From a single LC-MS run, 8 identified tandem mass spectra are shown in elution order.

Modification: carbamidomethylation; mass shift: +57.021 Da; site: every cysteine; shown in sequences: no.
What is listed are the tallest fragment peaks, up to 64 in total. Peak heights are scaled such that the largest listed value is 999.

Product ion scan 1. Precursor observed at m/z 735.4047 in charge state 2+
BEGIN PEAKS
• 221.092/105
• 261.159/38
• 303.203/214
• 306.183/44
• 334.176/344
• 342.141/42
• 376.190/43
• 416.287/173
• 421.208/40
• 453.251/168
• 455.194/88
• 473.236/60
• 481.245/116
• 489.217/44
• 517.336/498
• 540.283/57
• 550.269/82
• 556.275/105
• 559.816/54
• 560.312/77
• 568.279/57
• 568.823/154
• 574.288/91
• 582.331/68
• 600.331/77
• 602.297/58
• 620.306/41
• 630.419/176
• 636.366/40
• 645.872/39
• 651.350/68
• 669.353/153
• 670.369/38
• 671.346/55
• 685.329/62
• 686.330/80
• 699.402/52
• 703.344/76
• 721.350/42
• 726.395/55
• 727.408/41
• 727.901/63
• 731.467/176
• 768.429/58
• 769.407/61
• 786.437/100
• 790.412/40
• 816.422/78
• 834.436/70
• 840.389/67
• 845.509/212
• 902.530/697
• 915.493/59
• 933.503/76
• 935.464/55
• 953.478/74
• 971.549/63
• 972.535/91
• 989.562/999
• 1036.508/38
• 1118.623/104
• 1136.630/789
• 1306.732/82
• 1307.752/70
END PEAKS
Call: YGIFSGNTITLVGK, probability 0.99
Elemental formula: C68H108N16O20
Calculated monoisotopic mass: 1468.7926 Da
Matched intensity: 73%
Bonds covered: 11 of 13
Source protein: Ubiquitin-like domain-containing protein (EDS130_LOCUS33288, A0A815ZKW9)
Assignments:
BEGIN PEAKS
• 221.092/105 [b2]
• 261.159/38 [int IF]
• 303.203/214 [y3]
• 306.183/44 [a3]
• 334.176/344 [b3]
• 342.141/42 [unassigned]
• 376.190/43 [unassigned]
• 416.287/173 [y4]
• 421.208/40 [unassigned]
• 453.251/168 [a4]
• 455.194/88 [unassigned]
• 473.236/60 [unassigned]
• 481.245/116 [b4]
• 489.217/44 [unassigned]
• 517.336/498 [y5]
• 540.283/57 [a5]
• 550.269/82 [b5-H2O]
• 556.275/105 [unassigned]
• 559.816/54 [y11-H2O²⁺]
• 560.312/77 [y11-NH3²⁺]
• 568.279/57 [b5]
• 568.823/154 [y11²⁺]
• 574.288/91 [unassigned]
• 582.331/68 [unassigned]
• 600.331/77 [unassigned]
• 602.297/58 [unassigned]
• 620.306/41 [unassigned]
• 630.419/176 [y6]
• 636.366/40 [unassigned]
• 645.872/39 [unassigned]
• 651.350/68 [unassigned]
• 669.353/153 [unassigned]
• 670.369/38 [unassigned]
• 671.346/55 [unassigned]
• 685.329/62 [unassigned]
• 686.330/80 [unassigned]
• 699.402/52 [unassigned]
• 703.344/76 [unassigned]
• 721.350/42 [unassigned]
• 726.395/55 [precursor-H2O²⁺]
• 727.408/41 [unassigned]
• 727.901/63 [unassigned]
• 731.467/176 [y7]
• 768.429/58 [unassigned]
• 769.407/61 [unassigned]
• 786.437/100 [unassigned]
• 790.412/40 [unassigned]
• 816.422/78 [unassigned]
• 834.436/70 [unassigned]
• 840.389/67 [b8]
• 845.509/212 [y8]
• 902.530/697 [y9]
• 915.493/59 [unassigned]
• 933.503/76 [unassigned]
• 935.464/55 [b9-H2O]
• 953.478/74 [b9]
• 971.549/63 [y10-H2O]
• 972.535/91 [y10-NH3]
• 989.562/999 [y10]
• 1036.508/38 [b10-H2O]
• 1118.623/104 [y11-H2O]
• 1136.630/789 [y11]
• 1306.732/82 [y13]
• 1307.752/70 [unassigned]
END PEAKS

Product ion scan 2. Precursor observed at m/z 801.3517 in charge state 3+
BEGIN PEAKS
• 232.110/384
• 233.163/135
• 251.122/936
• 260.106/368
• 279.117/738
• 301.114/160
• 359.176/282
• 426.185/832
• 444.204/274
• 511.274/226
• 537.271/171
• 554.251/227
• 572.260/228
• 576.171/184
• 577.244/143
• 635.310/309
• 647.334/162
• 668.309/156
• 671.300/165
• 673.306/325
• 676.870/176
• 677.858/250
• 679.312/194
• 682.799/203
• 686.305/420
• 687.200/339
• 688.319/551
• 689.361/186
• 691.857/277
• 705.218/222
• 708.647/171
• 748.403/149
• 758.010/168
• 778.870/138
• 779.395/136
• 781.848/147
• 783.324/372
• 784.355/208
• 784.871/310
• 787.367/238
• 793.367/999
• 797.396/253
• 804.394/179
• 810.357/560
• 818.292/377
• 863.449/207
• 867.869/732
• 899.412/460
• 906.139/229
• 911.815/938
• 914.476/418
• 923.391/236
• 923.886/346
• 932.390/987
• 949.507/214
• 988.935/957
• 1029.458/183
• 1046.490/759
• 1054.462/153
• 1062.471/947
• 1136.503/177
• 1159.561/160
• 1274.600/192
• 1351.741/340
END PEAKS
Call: MFFIEDGQCDIFVNNQCHK, probability 0.99
Elemental formula: C104H152N28O32S3
Calculated monoisotopic mass: 2401.0290 Da
Matched intensity: 49%
Bonds covered: 13 of 18
Assignments:
BEGIN PEAKS
• 232.110/384 [unassigned]
• 233.163/135 [unassigned]
• 251.122/936 [a2]
• 260.106/368 [unassigned]
• 279.117/738 [b2]
• 301.114/160 [int DGQ]
• 359.176/282 [unassigned]
• 426.185/832 [b3]
• 444.204/274 [y3]
• 511.274/226 [unassigned]
• 537.271/171 [int FFIE]
• 554.251/227 [y4-H2O]
• 572.260/228 [y4]
• 576.171/184 [unassigned]
• 577.244/143 [unassigned]
• 635.310/309 [unassigned]
• 647.334/162 [unassigned]
• 668.309/156 [b5]
• 671.300/165 [unassigned]
• 673.306/325 [unassigned]
• 676.870/176 [unassigned]
• 677.858/250 [unassigned]
• 679.312/194 [unassigned]
• 682.799/203 [unassigned]
• 686.305/420 [y5]
• 687.200/339 [unassigned]
• 688.319/551 [unassigned]
• 689.361/186 [unassigned]
• 691.857/277 [unassigned]
• 705.218/222 [unassigned]
• 708.647/171 [y17³⁺]
• 748.403/149 [unassigned]
• 758.010/168 [unassigned]
• 778.870/138 [unassigned]
• 779.395/136 [unassigned]
• 781.848/147 [y12²⁺]
• 783.324/372 [unassigned]
• 784.355/208 [unassigned]
• 784.871/310 [unassigned]
• 787.367/238 [unassigned]
• 793.367/999 [unassigned]
• 797.396/253 [unassigned]
• 804.394/179 [unassigned]
• 810.357/560 [y13²⁺]
• 818.292/377 [unassigned]
• 863.449/207 [unassigned]
• 867.869/732 [y14²⁺]
• 899.412/460 [y7]
• 906.139/229 [unassigned]
• 911.815/938 [unassigned]
• 914.476/418 [unassigned]
• 923.391/236 [y15-H2O²⁺]
• 923.886/346 [y15-NH3²⁺]
• 932.390/987 [y15²⁺]
• 949.507/214 [unassigned]
• 988.935/957 [y16²⁺]
• 1029.458/183 [y8-NH3]
• 1046.490/759 [y8]
• 1054.462/153 [unassigned]
• 1062.471/947 [y17²⁺]
• 1136.503/177 [unassigned]
• 1159.561/160 [y9]
• 1274.600/192 [y10]
• 1351.741/340 [unassigned]
END PEAKS
Probably mixed in: CVVLPPQWGTHQTVHLPNLLPQHEYLK (4+), giving b2 = 260.106; b3 = 359.176; y5 = 689.361; y7 = 914.476; y11 = 1351.741

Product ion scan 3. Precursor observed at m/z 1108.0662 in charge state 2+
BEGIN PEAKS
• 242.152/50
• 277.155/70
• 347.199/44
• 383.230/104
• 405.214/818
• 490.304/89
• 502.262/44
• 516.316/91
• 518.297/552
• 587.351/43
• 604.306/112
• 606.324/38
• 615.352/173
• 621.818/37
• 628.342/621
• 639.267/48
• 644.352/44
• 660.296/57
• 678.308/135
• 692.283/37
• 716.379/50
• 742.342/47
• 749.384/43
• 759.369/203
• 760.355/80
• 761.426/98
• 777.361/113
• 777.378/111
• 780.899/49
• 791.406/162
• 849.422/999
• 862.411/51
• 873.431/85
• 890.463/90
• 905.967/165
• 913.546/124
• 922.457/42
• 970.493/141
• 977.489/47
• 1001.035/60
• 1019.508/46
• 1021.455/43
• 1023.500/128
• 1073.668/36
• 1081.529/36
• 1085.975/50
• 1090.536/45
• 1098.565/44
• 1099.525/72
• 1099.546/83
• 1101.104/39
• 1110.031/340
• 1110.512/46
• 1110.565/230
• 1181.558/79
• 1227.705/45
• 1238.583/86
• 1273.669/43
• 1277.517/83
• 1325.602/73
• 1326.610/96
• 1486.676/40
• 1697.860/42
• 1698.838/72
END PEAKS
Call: YIQLPPDDVDTQLLQEATR, probability 0.90
Elemental formula: C97H155N25O34
Calculated monoisotopic mass: 2214.1168 Da
Matched intensity: 49%
Bonds covered: 6 of 18
Assignments:
BEGIN PEAKS
• 242.152/50 [int IQ]
• 277.155/70 [b2]
• 347.199/44 [unassigned]
• 383.230/104 [unassigned]
• 405.214/818 [b3]
• 490.304/89 [a4]
• 502.262/44 [unassigned]
• 516.316/91 [unassigned]
• 518.297/552 [b4]
• 587.351/43 [unassigned]
• 604.306/112 [y5]
• 606.324/38 [unassigned]
• 615.352/173 [b5]
• 621.818/37 [unassigned]
• 628.342/621 [y11-H2O²⁺]
• 639.267/48 [int PPDDVD]
• 644.352/44 [unassigned]
• 660.296/57 [unassigned]
• 678.308/135 [unassigned]
• 692.283/37 [unassigned]
• 716.379/50 [unassigned]
• 742.342/47 [unassigned]
• 749.384/43 [unassigned]
• 759.369/203 [unassigned]
• 760.355/80 [unassigned]
• 761.426/98 [unassigned]
• 777.361/113 [unassigned]
• 777.378/111 [unassigned]
• 780.899/49 [unassigned]
• 791.406/162 [unassigned]
• 849.422/999 [y15²⁺]
• 862.411/51 [unassigned]
• 873.431/85 [unassigned]
• 890.463/90 [unassigned]
• 905.967/165 [y16²⁺]
• 913.546/124 [unassigned]
• 922.457/42 [unassigned]
• 970.493/141 [unassigned]
• 977.489/47 [unassigned]
• 1001.035/60 [unassigned]
• 1019.508/46 [unassigned]
• 1021.455/43 [unassigned]
• 1023.500/128 [unassigned]
• 1073.668/36 [unassigned]
• 1081.529/36 [unassigned]
• 1085.975/50 [unassigned]
• 1090.536/45 [unassigned]
• 1098.565/44 [unassigned]
• 1099.525/72 [unassigned]
• 1099.546/83 [precursor-NH3²⁺]
• 1101.104/39 [unassigned]
• 1110.031/340 [unassigned]
• 1110.512/46 [unassigned]
• 1110.565/230 [unassigned]
• 1181.558/79 [unassigned]
• 1227.705/45 [unassigned]
• 1238.583/86 [unassigned]
• 1273.669/43 [y11]
• 1277.517/83 [unassigned]
• 1325.602/73 [unassigned]
• 1326.610/96 [unassigned]
• 1486.676/40 [unassigned]
• 1697.860/42 [unassigned]
• 1698.838/72 [unassigned]
END PEAKS
Probably mixed in: DLYANTVLSGGTTMYPGIADR (2+), giving b6 = 678.308; b7 = 777.378; y7 = 791.406; b8 = 890.463; b9 = 977.489; y9 = 1023.500; y11 = 1181.558; y12 = 1238.583

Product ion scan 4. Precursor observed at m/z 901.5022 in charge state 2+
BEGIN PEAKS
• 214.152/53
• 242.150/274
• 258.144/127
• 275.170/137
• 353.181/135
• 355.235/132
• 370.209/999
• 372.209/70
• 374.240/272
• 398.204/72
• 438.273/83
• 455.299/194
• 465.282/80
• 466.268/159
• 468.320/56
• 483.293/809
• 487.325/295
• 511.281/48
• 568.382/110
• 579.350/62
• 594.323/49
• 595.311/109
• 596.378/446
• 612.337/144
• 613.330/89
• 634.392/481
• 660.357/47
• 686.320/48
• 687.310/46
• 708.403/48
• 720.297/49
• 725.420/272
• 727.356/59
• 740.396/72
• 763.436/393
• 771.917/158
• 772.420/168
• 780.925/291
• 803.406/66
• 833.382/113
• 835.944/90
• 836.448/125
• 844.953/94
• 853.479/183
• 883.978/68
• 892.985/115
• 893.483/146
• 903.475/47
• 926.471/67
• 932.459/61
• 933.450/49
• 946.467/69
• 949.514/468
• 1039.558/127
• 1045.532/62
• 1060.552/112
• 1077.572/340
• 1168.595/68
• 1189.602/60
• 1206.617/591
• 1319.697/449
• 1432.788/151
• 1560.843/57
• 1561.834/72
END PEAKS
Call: LQQIIEQWEFLVQK, probability 0.99
Elemental formula: C85H132N20O23
Calculated monoisotopic mass: 1800.9774 Da
Matched intensity: 85%
Bonds covered: 12 of 13
Assignments:
BEGIN PEAKS
• 214.152/53 [a2]
• 242.150/274 [b2]
• 258.144/127 [y2-NH3]
• 275.170/137 [y2]
• 353.181/135 [b3-NH3]
• 355.235/132 [int QII]
• 370.209/999 [b3]
• 372.209/70 [unassigned]
• 374.240/272 [y3]
• 398.204/72 [unassigned]
• 438.273/83 [unassigned]
• 455.299/194 [a4]
• 465.282/80 [b4-H2O]
• 466.268/159 [b4-NH3]
• 468.320/56 [unassigned]
• 483.293/809 [b4]
• 487.325/295 [y4]
• 511.281/48 [unassigned]
• 568.382/110 [a5]
• 579.350/62 [b5-NH3]
• 594.323/49 [unassigned]
• 595.311/109 [unassigned]
• 596.378/446 [b5]
• 612.337/144 [unassigned]
• 613.330/89 [unassigned]
• 634.392/481 [y5]
• 660.357/47 [y10²⁺]
• 686.320/48 [unassigned]
• 687.310/46 [unassigned]
• 708.403/48 [unassigned]
• 720.297/49 [unassigned]
• 725.420/272 [b6]
• 727.356/59 [unassigned]
• 740.396/72 [unassigned]
• 763.436/393 [y6]
• 771.917/158 [y12-H2O²⁺]
• 772.420/168 [y12-H2O²⁺ 13C]
• 780.925/291 [y12²⁺]
• 803.406/66 [unassigned]
• 833.382/113 [unassigned]
• 835.944/90 [y13-H2O²⁺]
• 836.448/125 [b7-NH3]
• 844.953/94 [y13²⁺]
• 853.479/183 [b7]
• 883.978/68 [unassigned]
• 892.985/115 [precursor-NH3²⁺]
• 893.483/146 [precursor-NH3²⁺ 13C]
• 903.475/47 [unassigned]
• 926.471/67 [unassigned]
• 932.459/61 [unassigned]
• 933.450/49 [unassigned]
• 946.467/69 [unassigned]
• 949.514/468 [y7]
• 1039.558/127 [b8]
• 1045.532/62 [unassigned]
• 1060.552/112 [y8-NH3]
• 1077.572/340 [y8]
• 1168.595/68 [b9]
• 1189.602/60 [unassigned]
• 1206.617/591 [y9]
• 1319.697/449 [y10]
• 1432.788/151 [y11]
• 1560.843/57 [y12]
• 1561.834/72 [y12 13C]
END PEAKS

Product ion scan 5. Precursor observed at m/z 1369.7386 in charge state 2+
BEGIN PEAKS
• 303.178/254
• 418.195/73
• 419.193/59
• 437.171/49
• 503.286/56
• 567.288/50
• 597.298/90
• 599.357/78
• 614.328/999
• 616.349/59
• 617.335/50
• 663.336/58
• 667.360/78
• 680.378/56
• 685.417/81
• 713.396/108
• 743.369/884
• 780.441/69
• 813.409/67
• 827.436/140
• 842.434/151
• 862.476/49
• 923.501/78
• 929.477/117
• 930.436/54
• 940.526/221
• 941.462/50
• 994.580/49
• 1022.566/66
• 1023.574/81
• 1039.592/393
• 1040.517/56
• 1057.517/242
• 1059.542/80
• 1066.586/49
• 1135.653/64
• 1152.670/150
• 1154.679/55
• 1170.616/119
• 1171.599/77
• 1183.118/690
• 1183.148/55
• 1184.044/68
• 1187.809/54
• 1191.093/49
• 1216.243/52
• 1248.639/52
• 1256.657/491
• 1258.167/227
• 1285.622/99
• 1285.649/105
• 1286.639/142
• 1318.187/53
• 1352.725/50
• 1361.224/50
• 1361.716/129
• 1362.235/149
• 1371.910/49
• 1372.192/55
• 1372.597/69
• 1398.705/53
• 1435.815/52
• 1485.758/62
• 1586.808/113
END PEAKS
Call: LLFPQNNLVLTSIDIQSVEPVDQR, probability 0.99
Elemental formula: C122H200N32O39
Calculated monoisotopic mass: 2737.4650 Da
Matched intensity: 71%
Bonds covered: 18 of 23
Assignments:
BEGIN PEAKS
• 303.178/254 [y2]
• 418.195/73 [unassigned]
• 419.193/59 [unassigned]
• 437.171/49 [unassigned]
• 503.286/56 [unassigned]
• 567.288/50 [int PQNNL]
• 597.298/90 [y5-NH3]
• 599.357/78 [b5]
• 614.328/999 [y5]
• 616.349/59 [unassigned]
• 617.335/50 [unassigned]
• 663.336/58 [unassigned]
• 667.360/78 [unassigned]
• 680.378/56 [unassigned]
• 685.417/81 [unassigned]
• 713.396/108 [b6]
• 743.369/884 [y6]
• 780.441/69 [unassigned]
• 813.409/67 [unassigned]
• 827.436/140 [b7]
• 842.434/151 [y7]
• 862.476/49 [unassigned]
• 923.501/78 [b8-NH3]
• 929.477/117 [y8]
• 930.436/54 [unassigned]
• 940.526/221 [b8]
• 941.462/50 [unassigned]
• 994.580/49 [unassigned]
• 1022.566/66 [b9-NH3]
• 1023.574/81 [b9-NH3 13C]
• 1039.592/393 [b9]
• 1040.517/56 [y9-NH3]
• 1057.517/242 [y9]
• 1059.542/80 [unassigned]
• 1066.586/49 [unassigned]
• 1135.653/64 [b10-NH3]
• 1152.670/150 [b10]
• 1154.679/55 [unassigned]
• 1170.616/119 [y10]
• 1171.599/77 [unassigned]
• 1183.118/690 [y21²⁺]
• 1183.148/55 [unassigned]
• 1184.044/68 [unassigned]
• 1187.809/54 [unassigned]
• 1191.093/49 [unassigned]
• 1216.243/52 [unassigned]
• 1248.639/52 [unassigned]
• 1256.657/491 [y22²⁺]
• 1258.167/227 [unassigned]
• 1285.622/99 [unassigned]
• 1285.649/105 [y11]
• 1286.639/142 [unassigned]
• 1318.187/53 [unassigned]
• 1352.725/50 [unassigned]
• 1361.224/50 [precursor-NH3²⁺]
• 1361.716/129 [precursor-NH3²⁺ 13C]
• 1362.235/149 [unassigned]
• 1371.910/49 [unassigned]
• 1372.192/55 [unassigned]
• 1372.597/69 [unassigned]
• 1398.705/53 [y12]
• 1435.815/52 [b13-H2O]
• 1485.758/62 [y13]
• 1586.808/113 [y14]
END PEAKS

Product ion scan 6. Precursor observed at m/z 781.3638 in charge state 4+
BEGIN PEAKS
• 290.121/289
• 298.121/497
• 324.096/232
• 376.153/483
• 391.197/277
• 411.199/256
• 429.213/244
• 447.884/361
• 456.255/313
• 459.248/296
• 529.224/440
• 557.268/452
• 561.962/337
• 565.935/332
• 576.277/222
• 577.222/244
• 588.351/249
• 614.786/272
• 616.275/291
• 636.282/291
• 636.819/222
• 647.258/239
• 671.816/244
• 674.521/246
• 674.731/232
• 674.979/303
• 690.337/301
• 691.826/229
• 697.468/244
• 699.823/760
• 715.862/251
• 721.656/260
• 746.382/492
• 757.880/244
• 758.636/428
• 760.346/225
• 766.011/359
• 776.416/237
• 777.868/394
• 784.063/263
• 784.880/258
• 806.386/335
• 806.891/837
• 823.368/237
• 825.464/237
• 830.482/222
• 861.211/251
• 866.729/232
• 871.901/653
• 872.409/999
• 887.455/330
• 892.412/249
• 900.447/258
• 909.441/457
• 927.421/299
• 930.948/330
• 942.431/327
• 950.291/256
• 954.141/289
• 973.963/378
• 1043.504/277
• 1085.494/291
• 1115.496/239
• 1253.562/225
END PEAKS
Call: YETLEWLMWQMGGVGPMFGQANHFHR, probability 0.90
Elemental formula: C143H200N38O36S3
Calculated monoisotopic mass: 3121.4150 Da
Matched intensity: 34%
Bonds covered: 10 of 25
Assignments:
BEGIN PEAKS
• 290.121/289 [unassigned]
• 298.121/497 [unassigned]
• 324.096/232 [unassigned]
• 376.153/483 [b3-H2O]
• 391.197/277 [y6²⁺]
• 411.199/256 [int LEW-H2O]
• 429.213/244 [int LEW]
• 447.884/361 [y11³⁺]
• 456.255/313 [unassigned]
• 459.248/296 [y3]
• 529.224/440 [unassigned]
• 557.268/452 [y9²⁺]
• 561.962/337 [unassigned]
• 565.935/332 [unassigned]
• 576.277/222 [unassigned]
• 577.222/244 [int MWQM]
• 588.351/249 [unassigned]
• 614.786/272 [unassigned]
• 616.275/291 [unassigned]
• 636.282/291 [b5]
• 636.819/222 [unassigned]
• 647.258/239 [unassigned]
• 671.816/244 [unassigned]
• 674.521/246 [unassigned]
• 674.731/232 [unassigned]
• 674.979/303 [unassigned]
• 690.337/301 [unassigned]
• 691.826/229 [unassigned]
• 697.468/244 [unassigned]
• 699.823/760 [y12²⁺]
• 715.862/251 [unassigned]
• 721.656/260 [unassigned]
• 746.382/492 [unassigned]
• 757.880/244 [unassigned]
• 758.636/428 [unassigned]
• 760.346/225 [unassigned]
• 766.011/359 [unassigned]
• 776.416/237 [unassigned]
• 777.868/394 [y14²⁺]
• 784.063/263 [unassigned]
• 784.880/258 [unassigned]
• 806.386/335 [y15²⁺]
• 806.891/837 [unassigned]
• 823.368/237 [unassigned]
• 825.464/237 [unassigned]
• 830.482/222 [unassigned]
• 861.211/251 [unassigned]
• 866.729/232 [unassigned]
• 871.901/653 [y16²⁺]
• 872.409/999 [y16²⁺ 13C]
• 887.455/330 [unassigned]
• 892.412/249 [y7-NH3]
• 900.447/258 [unassigned]
• 909.441/457 [y7]
• 927.421/299 [y17-NH3²⁺]
• 930.948/330 [unassigned]
• 942.431/327 [unassigned]
• 950.291/256 [unassigned]
• 954.141/289 [unassigned]
• 973.963/378 [unassigned]
• 1043.504/277 [unassigned]
• 1085.494/291 [unassigned]
• 1115.496/239 [unassigned]
• 1253.562/225 [unassigned]
END PEAKS

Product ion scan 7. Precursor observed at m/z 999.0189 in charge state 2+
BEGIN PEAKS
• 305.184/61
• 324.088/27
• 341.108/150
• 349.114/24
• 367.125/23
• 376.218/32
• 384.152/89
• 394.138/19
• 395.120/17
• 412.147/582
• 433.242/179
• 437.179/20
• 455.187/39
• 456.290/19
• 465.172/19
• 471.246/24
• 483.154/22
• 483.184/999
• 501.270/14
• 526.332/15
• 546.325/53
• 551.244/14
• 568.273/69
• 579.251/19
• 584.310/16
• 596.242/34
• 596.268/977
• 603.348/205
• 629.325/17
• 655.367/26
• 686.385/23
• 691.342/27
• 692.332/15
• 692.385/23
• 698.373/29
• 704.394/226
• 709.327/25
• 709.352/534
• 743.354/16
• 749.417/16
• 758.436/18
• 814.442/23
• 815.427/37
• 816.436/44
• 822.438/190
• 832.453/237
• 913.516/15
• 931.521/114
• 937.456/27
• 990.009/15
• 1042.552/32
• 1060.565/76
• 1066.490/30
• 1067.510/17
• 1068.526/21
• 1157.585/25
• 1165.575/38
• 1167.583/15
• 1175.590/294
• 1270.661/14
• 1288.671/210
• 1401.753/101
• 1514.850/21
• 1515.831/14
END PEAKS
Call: (pyro)-QNDAALLIDEVQTGLGATGK, probability 0.99
Elemental formula: C85H141N23O32
Calculated monoisotopic mass: 1996.0113 Da
Matched intensity: 92%
Bonds covered: 15 of 19
Assignments:
BEGIN PEAKS
• 305.184/61 [y3]
• 324.088/27 [unassigned]
• 341.108/150 [b3]
• 349.114/24 [unassigned]
• 367.125/23 [unassigned]
• 376.218/32 [y4]
• 384.152/89 [a4]
• 394.138/19 [b4-H2O]
• 395.120/17 [b4-NH3]
• 412.147/582 [b4]
• 433.242/179 [y5]
• 437.179/20 [unassigned]
• 455.187/39 [a5]
• 456.290/19 [unassigned]
• 465.172/19 [b5-H2O]
• 471.246/24 [int LIDE]
• 483.154/22 [unassigned]
• 483.184/999 [b5]
• 501.270/14 [unassigned]
• 526.332/15 [unassigned]
• 546.325/53 [y6]
• 551.244/14 [unassigned]
• 568.273/69 [a6]
• 579.251/19 [unassigned]
• 584.310/16 [unassigned]
• 596.242/34 [unassigned]
• 596.268/977 [b6]
• 603.348/205 [y7]
• 629.325/17 [unassigned]
• 655.367/26 [unassigned]
• 686.385/23 [y8-H2O]
• 691.342/27 [b7-H2O]
• 692.332/15 [b7-NH3]
• 692.385/23 [y14-H2O²⁺]
• 698.373/29 [unassigned]
• 704.394/226 [y8]
• 709.327/25 [unassigned]
• 709.352/534 [b7]
• 743.354/16 [unassigned]
• 749.417/16 [y15-NH3²⁺]
• 758.436/18 [unassigned]
• 814.442/23 [y9-H2O]
• 815.427/37 [y9-NH3]
• 816.436/44 [unassigned]
• 822.438/190 [b8]
• 832.453/237 [y9]
• 913.516/15 [y10-H2O]
• 931.521/114 [y10]
• 937.456/27 [b9]
• 990.009/15 [precursor-H2O²⁺]
• 1042.552/32 [y11-H2O]
• 1060.565/76 [y11]
• 1066.490/30 [unassigned]
• 1067.510/17 [unassigned]
• 1068.526/21 [unassigned]
• 1157.585/25 [y12-H2O]
• 1165.575/38 [b11]
• 1167.583/15 [unassigned]
• 1175.590/294 [y12]
• 1270.661/14 [y13-H2O]
• 1288.671/210 [y13]
• 1401.753/101 [y14]
• 1514.850/21 [y15]
• 1515.831/14 [unassigned]
END PEAKS

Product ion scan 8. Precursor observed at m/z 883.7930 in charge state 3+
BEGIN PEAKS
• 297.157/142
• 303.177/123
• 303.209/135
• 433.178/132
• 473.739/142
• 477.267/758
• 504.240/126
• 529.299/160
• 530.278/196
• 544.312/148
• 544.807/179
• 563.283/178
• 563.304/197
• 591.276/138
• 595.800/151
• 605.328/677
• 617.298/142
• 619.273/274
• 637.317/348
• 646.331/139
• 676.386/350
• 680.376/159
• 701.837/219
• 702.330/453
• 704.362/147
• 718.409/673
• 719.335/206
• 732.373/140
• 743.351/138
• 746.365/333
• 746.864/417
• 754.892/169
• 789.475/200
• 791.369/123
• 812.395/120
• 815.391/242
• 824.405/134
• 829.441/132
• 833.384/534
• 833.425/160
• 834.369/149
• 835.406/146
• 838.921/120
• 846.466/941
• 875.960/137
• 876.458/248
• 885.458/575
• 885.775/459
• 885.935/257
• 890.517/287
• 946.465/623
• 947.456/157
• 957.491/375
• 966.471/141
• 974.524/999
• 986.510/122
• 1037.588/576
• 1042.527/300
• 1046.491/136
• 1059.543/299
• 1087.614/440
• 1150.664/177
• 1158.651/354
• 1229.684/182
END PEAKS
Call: NISFENQLLMTEAALQQLQSSVGK, probability 0.99
Elemental formula: C114H189N31O39S
Calculated monoisotopic mass: 2648.3480 Da
Matched intensity: 45%
Bonds covered: 12 of 23
Assignments:
BEGIN PEAKS
• 297.157/142 [b3-H2O]
• 303.177/123 [unassigned]
• 303.209/135 [unassigned]
• 433.178/132 [int MTEA]
• 473.739/142 [unassigned]
• 477.267/758 [y5]
• 504.240/126 [unassigned]
• 529.299/160 [unassigned]
• 530.278/196 [unassigned]
• 544.312/148 [y10²⁺]
• 544.807/179 [unassigned]
• 563.283/178 [a5]
• 563.304/197 [unassigned]
• 591.276/138 [b5]
• 595.800/151 [unassigned]
• 605.328/677 [y6]
• 617.298/142 [unassigned]
• 619.273/274 [unassigned]
• 637.317/348 [unassigned]
• 646.331/139 [unassigned]
• 676.386/350 [unassigned]
• 680.376/159 [unassigned]
• 701.837/219 [unassigned]
• 702.330/453 [unassigned]
• 704.362/147 [unassigned]
• 718.409/673 [y7]
• 719.335/206 [unassigned]
• 732.373/140 [unassigned]
• 743.351/138 [unassigned]
• 746.365/333 [unassigned]
• 746.864/417 [unassigned]
• 754.892/169 [unassigned]
• 789.475/200 [unassigned]
• 791.369/123 [unassigned]
• 812.395/120 [unassigned]
• 815.391/242 [unassigned]
• 824.405/134 [unassigned]
• 829.441/132 [y8-NH3]
• 833.384/534 [b7]
• 833.425/160 [unassigned]
• 834.369/149 [unassigned]
• 835.406/146 [unassigned]
• 838.921/120 [unassigned]
• 846.466/941 [y8]
• 875.960/137 [unassigned]
• 876.458/248 [unassigned]
• 885.458/575 [unassigned]
• 885.775/459 [unassigned]
• 885.935/257 [unassigned]
• 890.517/287 [unassigned]
• 946.465/623 [b8]
• 947.456/157 [unassigned]
• 957.491/375 [y9-NH3]
• 966.471/141 [unassigned]
• 974.524/999 [y9]
• 986.510/122 [unassigned]
• 1037.588/576 [unassigned]
• 1042.527/300 [b9-NH3]
• 1046.491/136 [unassigned]
• 1059.543/299 [b9]
• 1087.614/440 [y10]
• 1150.664/177 [unassigned]
• 1158.651/354 [y11]
• 1229.684/182 [y12]
END PEAKS

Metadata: The sample was taken from Adineta vaga. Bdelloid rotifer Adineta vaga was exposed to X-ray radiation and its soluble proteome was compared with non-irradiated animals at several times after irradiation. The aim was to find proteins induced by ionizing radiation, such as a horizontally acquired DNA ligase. Digestion was done with trypsin. Mass spectrometer: timsTOF Pro.